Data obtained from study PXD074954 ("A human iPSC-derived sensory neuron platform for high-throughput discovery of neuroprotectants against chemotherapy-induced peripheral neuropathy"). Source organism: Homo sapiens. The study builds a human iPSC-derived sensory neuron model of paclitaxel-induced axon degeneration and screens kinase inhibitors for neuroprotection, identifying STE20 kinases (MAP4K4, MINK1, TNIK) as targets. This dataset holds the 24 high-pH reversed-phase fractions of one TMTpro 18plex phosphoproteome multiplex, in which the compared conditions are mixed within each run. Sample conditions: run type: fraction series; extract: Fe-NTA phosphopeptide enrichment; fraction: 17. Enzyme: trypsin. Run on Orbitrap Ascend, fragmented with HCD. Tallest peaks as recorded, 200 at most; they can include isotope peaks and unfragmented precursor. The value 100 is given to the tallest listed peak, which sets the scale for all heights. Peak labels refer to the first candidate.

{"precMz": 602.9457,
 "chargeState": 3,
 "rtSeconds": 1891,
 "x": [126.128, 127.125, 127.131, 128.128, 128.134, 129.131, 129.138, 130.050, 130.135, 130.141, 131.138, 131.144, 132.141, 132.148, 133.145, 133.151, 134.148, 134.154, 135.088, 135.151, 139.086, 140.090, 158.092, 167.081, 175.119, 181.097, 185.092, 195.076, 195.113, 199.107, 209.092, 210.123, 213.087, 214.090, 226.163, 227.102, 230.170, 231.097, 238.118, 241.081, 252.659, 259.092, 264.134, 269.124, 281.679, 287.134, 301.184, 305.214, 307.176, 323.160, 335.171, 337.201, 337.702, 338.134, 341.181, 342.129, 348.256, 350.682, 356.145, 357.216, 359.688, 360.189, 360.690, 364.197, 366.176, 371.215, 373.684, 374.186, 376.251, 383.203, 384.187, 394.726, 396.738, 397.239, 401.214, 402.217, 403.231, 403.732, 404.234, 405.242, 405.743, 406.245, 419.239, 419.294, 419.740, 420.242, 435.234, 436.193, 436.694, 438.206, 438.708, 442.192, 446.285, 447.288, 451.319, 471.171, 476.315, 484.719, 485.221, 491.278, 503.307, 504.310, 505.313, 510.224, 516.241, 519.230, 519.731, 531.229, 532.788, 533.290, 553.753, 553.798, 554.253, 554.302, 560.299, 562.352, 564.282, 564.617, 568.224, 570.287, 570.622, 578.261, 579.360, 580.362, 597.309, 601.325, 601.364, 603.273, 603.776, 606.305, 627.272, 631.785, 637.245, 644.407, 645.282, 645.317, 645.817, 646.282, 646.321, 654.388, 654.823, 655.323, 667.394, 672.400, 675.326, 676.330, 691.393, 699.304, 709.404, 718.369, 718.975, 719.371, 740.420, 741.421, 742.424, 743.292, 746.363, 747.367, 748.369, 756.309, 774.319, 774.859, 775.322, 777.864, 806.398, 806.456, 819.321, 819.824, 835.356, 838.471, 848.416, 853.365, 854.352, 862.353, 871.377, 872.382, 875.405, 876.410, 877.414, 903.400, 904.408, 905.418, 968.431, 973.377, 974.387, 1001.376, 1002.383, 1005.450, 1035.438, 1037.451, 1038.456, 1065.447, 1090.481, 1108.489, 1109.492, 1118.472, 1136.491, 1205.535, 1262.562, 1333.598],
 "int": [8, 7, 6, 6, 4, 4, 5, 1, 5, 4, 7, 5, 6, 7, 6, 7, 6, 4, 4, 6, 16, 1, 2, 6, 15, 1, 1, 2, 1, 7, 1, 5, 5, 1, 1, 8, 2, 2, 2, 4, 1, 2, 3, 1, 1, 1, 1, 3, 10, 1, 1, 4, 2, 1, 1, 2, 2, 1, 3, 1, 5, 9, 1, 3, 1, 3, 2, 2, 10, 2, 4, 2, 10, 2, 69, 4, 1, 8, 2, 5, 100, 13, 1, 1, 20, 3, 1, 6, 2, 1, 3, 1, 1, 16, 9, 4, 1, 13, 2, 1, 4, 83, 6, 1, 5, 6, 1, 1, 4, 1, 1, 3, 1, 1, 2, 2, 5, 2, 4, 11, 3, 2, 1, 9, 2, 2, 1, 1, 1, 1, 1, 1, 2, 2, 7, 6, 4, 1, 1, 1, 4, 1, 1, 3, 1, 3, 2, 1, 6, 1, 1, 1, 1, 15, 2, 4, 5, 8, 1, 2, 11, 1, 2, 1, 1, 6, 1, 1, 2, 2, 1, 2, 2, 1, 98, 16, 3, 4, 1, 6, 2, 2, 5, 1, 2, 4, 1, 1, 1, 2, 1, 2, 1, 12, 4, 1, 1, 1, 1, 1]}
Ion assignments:
175.119,y1
401.214,y3
516.241,y4
645.282,y5
774.319,y6
871.377,y7
436.193,y7++
968.431,y8
484.719,y8++
376.251,b1
447.288,b2
504.310,b3
672.400,b5
158.092,y1-NH3
287.134,y2-NH3
383.203,y3-H2O
384.187,y3-NH3
627.272,y5-H2O
756.309,y6-H2O
853.365,y7-H2O
854.352,y7-NH3
1037.451,y9-H3PO4
519.230,y9-H3PO4++
1108.489,y10-H3PO4
1205.535,y11-H3PO4
1262.562,y12-H3PO4
631.785,y12-H3PO4++
1333.598,y13-H3PO4
654.388,b5-H2O
741.421,b6-H3PO4
838.471,b7-H3PO4
348.256,a1
419.294,a2
476.315,a3
644.407,a5
570.287,precursor-H3PO4+++
185.092,int DP-CO
195.113,int PP
199.107,int PE-CO
209.092,int PE-H2O
213.087,int DP
227.102,int PE
231.097,int EE-CO
241.081,int EE-H2O
259.092,int EE
338.134,int PEE-H2O
342.129,int EDP
356.145,int PEE
471.171,int PEED
568.224,int PPEED
305.214,whole tag
126.128,tag reporter
127.125,tag reporter
127.131,tag reporter
128.128,tag reporter
128.134,tag reporter
129.131,tag reporter
129.138,tag reporter
130.135,tag reporter
130.141,tag reporter
131.138,tag reporter
131.144,tag reporter
132.141,tag reporter
132.148,tag reporter
133.145,tag reporter
133.151,tag reporter
134.148,tag reporter
134.154,tag reporter
135.151,tag reporter
214.090,int DP isotope
402.217,y3 isotope
436.694,y7++ isotope
485.221,y8++ isotope
505.313,b3 isotope
519.731,y9-H3PO4++ isotope
570.622,precursor-H3PO4+++ isotope
646.282,y5 isotope
742.424,b6-H3PO4 isotope
775.322,y6 isotope
872.382,y7 isotope
1038.456,y9-H3PO4 isotope
1109.492,y10-H3PO4 isotope
Assignment: [TMTpro]-AAGPAS[Phospho]PPEEDPER
Probability: 0.99
Other candidates: none close
Error: -0.3 ppm | Intensity explained: 59% | Protein match: Zinc finger protein 512B (ZNF512B, Q96KM6) | Residues: 404-417 | Protein's organism: Homo sapiens | Observed mass: 1805.815 Da | Order taken from the database: P4-A5, P12-E13